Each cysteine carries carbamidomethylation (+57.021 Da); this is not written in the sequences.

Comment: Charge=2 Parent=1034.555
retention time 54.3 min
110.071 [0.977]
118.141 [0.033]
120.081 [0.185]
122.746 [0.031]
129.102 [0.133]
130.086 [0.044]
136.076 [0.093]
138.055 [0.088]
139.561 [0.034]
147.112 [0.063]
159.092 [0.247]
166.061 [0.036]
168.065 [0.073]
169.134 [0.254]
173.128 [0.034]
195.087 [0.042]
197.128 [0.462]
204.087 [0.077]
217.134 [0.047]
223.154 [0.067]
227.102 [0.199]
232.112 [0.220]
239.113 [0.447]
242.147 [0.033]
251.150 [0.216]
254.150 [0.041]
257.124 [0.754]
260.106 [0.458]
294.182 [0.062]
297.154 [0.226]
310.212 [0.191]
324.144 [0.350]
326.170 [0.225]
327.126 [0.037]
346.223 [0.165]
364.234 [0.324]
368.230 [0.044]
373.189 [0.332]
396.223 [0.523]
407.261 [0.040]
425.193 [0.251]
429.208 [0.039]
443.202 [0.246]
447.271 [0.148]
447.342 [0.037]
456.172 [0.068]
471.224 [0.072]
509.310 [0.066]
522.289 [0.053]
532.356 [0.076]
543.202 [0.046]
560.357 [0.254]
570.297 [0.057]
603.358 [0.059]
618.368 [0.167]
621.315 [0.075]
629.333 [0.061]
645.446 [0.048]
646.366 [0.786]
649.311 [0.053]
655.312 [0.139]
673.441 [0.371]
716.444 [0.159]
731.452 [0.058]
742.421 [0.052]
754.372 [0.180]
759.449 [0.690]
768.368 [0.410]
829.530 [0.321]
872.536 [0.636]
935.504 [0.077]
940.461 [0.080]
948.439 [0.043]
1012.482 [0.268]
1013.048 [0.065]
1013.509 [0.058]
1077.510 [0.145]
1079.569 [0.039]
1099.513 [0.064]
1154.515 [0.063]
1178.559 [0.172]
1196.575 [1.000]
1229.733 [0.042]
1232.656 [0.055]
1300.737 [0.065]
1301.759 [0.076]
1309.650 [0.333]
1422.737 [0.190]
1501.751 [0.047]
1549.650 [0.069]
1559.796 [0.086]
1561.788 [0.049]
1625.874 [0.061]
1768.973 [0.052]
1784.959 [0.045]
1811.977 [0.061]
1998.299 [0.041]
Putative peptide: [Carbamyl]-GVPVLHLIPSPFPEVWHT
Estimated probability: 99%
Share of listed intensity explained: 72%
Bonds covered: 11 of 17
Protein match: Glutaminyl-peptide cyclotransferase (QPCT, Q16769)
Location: 314-331
Neutral mass: 2067.095 Da
Order not fixed by the main ion series: G1-P3, P11-F12, P13-V15, H17-T18
Interpreted peaks:
ion	m/z
y2+	257.124
y3+	443.202
y6+	768.368
y8+	1012.482
y9+	1099.513
y10+	1196.575
y11+	1309.650
y12+	1422.737
y13+	1559.796
b3+	297.154
b4+	396.223
b5+	509.310
b6+	646.366
b7+	759.449
b8+	872.536
b12+	1300.737
b16+	1811.977
y2-H2O+	239.113
y3-H2O+	425.193
y10-H2O+	1178.559
a4+	368.230
a6+	618.368
a7+	731.452
int(VP-CO)	169.134
int(VP)	197.128
int(LH-CO)	223.154
int(PE)	227.102
int(LH)	251.150
int(PVL)	310.212
int(WH)	324.144
int(PEV)	326.170
int(LHL)	364.234
int(PSPF)	429.208
int(PVLH)	447.271
int(PFPE)	471.224
int(PVLHL)	560.357
int(PEVWH)	649.311
int(PVLHLI)	673.441
imm. H	110.071
imm. F	120.081
imm. W	159.092

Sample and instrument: The sample comes from Homo sapiens. Ion dissociation was performed by HCD.